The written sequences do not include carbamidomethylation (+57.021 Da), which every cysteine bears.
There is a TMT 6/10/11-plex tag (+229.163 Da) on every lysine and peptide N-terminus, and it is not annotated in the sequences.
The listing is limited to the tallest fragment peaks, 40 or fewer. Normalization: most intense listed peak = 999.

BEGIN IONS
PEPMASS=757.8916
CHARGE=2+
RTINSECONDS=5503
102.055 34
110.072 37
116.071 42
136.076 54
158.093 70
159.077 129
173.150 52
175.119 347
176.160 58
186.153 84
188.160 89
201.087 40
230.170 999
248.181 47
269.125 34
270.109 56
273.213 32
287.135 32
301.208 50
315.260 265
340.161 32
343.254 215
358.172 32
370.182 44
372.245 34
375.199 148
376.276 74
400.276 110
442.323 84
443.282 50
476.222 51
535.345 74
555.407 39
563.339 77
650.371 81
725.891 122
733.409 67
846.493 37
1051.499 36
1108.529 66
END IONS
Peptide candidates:
- IGYSM(+15.99)ITEAER (very strong)
Precursor error: +2.4 ppm; Intensity explained: 71%; Bond coverage: 6 of 10; Observed mass: 1513.769 Da
Matched peaks:
175.12  y1
375.20  y3
343.25  b1
400.28  b2
563.34  b3
650.37  b4
158.09  y1-17
287.14  y2-17
358.17  y3-17
1051.50  y9-64
1108.53  y10-64
733.41  b5-64
846.49  b6-64
315.26  a1
535.35  a3
725.89  precursor-64^2+
102.06  immonium E
136.08  immonium Y
230.17  tag ion

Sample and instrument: The biological source of the sample is Emiliania huxleyi. Digestion: trypsin. The measurements used Q Exactive HF as the mass spectrometer and HCD for fragmentation.